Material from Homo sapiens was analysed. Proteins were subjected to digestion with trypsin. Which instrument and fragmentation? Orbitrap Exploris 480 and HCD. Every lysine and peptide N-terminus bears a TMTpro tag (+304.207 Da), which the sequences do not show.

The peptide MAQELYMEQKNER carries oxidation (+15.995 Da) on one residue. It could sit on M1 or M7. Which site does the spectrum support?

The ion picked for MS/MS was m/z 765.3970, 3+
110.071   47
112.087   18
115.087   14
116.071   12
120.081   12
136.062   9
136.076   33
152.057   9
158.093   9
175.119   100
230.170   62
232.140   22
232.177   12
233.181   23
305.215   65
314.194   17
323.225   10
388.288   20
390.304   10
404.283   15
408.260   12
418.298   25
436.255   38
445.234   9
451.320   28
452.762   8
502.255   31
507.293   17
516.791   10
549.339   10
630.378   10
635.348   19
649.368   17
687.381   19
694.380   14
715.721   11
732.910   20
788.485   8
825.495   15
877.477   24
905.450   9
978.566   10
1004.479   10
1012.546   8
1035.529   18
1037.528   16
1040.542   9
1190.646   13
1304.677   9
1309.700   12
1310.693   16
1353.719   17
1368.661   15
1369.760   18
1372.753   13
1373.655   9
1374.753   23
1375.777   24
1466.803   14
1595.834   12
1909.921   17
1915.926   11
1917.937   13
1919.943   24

Position of the modification: M7. Written out: MAQELYM[+15.9949]EQKNER. It is M7, and not M1, that fits b1 at 436.255, b3 at 635.348 and b5 at 877.477.

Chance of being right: 99%
Fragment matches:
- 175.119: y1
- 978.566: y5
- 436.255: b1
- 507.293: b2
- 635.348: b3
- 877.477: b5
- 1040.542: b6
- 158.093: y1-NH3
- 1190.646: y7-CH4SO
- 1466.803: y9-CH4SO
- 1595.834: y10-CH4SO
- 408.260: a1
- 1012.546: a6
- 112.087: imm R-NH3
- 136.076: imm Y
- 305.215: tag ion